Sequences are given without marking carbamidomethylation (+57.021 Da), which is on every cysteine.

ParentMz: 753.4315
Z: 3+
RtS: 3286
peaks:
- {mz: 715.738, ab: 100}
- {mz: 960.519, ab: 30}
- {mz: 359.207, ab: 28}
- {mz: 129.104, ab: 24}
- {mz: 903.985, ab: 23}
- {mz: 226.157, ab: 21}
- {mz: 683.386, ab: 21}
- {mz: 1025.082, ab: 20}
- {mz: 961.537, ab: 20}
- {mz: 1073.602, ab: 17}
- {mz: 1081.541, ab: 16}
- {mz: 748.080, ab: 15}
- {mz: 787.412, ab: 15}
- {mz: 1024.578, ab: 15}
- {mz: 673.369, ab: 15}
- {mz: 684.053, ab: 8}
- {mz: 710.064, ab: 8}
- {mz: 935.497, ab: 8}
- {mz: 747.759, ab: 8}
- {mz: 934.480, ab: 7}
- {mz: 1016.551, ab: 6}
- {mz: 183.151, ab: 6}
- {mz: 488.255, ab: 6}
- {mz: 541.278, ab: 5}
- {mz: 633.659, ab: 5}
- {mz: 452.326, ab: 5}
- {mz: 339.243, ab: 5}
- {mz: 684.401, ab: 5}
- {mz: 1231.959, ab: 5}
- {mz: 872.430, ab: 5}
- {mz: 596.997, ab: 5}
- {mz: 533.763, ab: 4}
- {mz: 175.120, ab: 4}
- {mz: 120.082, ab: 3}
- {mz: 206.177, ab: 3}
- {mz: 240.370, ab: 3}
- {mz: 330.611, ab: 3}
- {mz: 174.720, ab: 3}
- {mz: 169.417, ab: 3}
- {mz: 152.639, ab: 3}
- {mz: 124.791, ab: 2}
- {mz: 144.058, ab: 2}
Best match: IPKIQQLVKEFFNGKEPSR, high, 99%
PTMs: none
Molecular formula: C104H168N28O28
Monoisotopic mass: 2257.2583 Da
From protein: Endoplasmic reticulum chaperone BiP (HSPA5, P11021)
Residues: 368-386
Taxon: Homo sapiens
Fragment ions: 175.120 (y1) | 359.207 (y3) | 488.255 (y4) | 673.369 (y6) | 787.412 (y7) | 934.480 (y8) | 1081.541 (y9) | 541.278 (y9 2+) | 903.985 (y15 2+) | 960.519 (y16 2+) | 1024.578 (y17 2+) | 683.386 (y17 3+) | 715.738 (y18 3+) | 339.243 (b3) | 452.326 (b4) | 183.151 (a2) | 747.759 (precursor-NH3 3+) | 120.082 (F immonium) | 1025.082 (y17 2+ M+1)

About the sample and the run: Sample origin: Homo sapiens. For digestion, trypsin was used. Fragmentation technique: HCD.